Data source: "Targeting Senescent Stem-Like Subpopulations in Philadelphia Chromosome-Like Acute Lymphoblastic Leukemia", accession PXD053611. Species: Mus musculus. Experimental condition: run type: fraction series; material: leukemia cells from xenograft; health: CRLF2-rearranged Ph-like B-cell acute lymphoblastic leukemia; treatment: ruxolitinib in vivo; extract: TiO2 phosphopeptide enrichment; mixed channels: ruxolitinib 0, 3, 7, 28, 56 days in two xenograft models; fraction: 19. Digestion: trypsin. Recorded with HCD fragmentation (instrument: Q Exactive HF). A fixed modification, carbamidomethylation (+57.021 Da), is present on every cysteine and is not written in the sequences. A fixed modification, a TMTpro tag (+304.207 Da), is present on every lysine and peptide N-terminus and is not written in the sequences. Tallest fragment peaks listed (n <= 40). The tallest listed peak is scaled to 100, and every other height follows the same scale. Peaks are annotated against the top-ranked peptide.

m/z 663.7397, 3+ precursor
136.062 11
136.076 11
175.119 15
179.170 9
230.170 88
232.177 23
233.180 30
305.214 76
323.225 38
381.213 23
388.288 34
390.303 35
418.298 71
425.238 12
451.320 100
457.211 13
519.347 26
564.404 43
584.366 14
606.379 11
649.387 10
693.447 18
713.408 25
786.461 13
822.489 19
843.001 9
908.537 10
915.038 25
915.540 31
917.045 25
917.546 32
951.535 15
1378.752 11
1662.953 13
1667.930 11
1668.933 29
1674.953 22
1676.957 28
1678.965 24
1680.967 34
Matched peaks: 451.320 y1, 305.214 cleaved tag, 564.404 y2, 713.408 b7^2, 822.489 y4, 693.447 y3, 951.535 y5, 584.366 b5^2, 606.379 b3
Leading candidate: STLKEEEIK [secure]
Modified residues: only the fixed ones | Theoretical neutral mass: 1988.1975 Da | Precursor error: -0.1 ppm | Matched intensity: 29% | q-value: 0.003 | From protein: Hyaluronan mediated motility receptor (Hmmr, Q00547) | Organism: Mus musculus | Measured neutral mass: 1988.197 Da